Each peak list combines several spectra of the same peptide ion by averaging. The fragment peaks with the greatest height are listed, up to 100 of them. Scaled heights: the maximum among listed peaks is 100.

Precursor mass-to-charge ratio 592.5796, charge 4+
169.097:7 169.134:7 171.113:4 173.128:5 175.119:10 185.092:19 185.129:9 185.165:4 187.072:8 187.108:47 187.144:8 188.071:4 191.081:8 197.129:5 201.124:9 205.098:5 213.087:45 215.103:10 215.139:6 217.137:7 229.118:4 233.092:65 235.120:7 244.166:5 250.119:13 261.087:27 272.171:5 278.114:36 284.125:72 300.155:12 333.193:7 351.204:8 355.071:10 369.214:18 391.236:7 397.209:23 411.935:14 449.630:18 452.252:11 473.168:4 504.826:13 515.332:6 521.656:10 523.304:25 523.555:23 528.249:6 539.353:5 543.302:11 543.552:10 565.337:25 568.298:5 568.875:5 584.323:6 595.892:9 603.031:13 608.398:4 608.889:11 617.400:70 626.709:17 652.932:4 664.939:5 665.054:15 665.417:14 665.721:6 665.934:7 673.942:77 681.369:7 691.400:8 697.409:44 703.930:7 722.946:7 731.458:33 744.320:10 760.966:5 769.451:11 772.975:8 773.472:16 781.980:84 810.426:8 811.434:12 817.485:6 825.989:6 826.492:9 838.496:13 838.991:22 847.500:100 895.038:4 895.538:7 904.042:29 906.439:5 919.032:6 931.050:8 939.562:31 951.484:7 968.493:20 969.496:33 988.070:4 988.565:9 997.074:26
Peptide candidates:
1. YNPDALMTDLPKPLRLTRPR (99%)
Elemental formula: C105H175N31O29S
Matched intensity: 74%
Cleavages seen: 13 of 19
Stretches of unproven order: Y1-N2, P13-R18
Peak annotations:
y1 175.12
int(PD-CO) 185.09
int(AL) 185.13
int(DA) 187.07
int(LT-CO) 187.14
int(LT-H2O) 197.13
int(DL-CO) 201.12
int(MT-CO) 205.10
int(PD) 213.09
int(LT) 215.14
int(DL) 229.12
int(MT) 233.09
a2 250.12
b2-NH3 261.09
y2 272.17
b2 278.11
int(PDA) 284.13
int(DAL) 300.16
int(PDAL) 397.21
y10³⁺ 411.94
y11³⁺ 449.63
b4-NH3 473.17
y8²⁺ 504.83
y13³⁺ 521.66
y18⁴⁺ 523.30
y18⁴⁺ iso1 523.56
int(PDALM) 528.25
y14³⁺ 565.34
y9²⁺ 568.88
y15³⁺ 603.03
y10-H2O²⁺ 608.40
y10-NH3²⁺ 608.89
y10²⁺ 617.40
y16³⁺ 626.71
y11-H2O²⁺ 664.94
y17³⁺ 665.05
y11²⁺ 673.94
y18³⁺ 697.41
y12-NH3²⁺ 722.95
y12²⁺ 731.46
y13-H2O²⁺ 772.98
y13-NH3²⁺ 773.47
y13²⁺ 781.98
y14-H2O²⁺ 838.50
y14-NH3²⁺ 838.99
y14²⁺ 847.50
y15-H2O²⁺ 895.04
y15-H2O²⁺ iso1 895.54
y15²⁺ 904.04
y16-NH3²⁺ 931.05
y16²⁺ 939.56
y17-H2O²⁺ 988.07
y17-NH3²⁺ 988.57
y17²⁺ 997.07

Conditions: This one is from Escherichia coli. Fragmentation was done with HCD.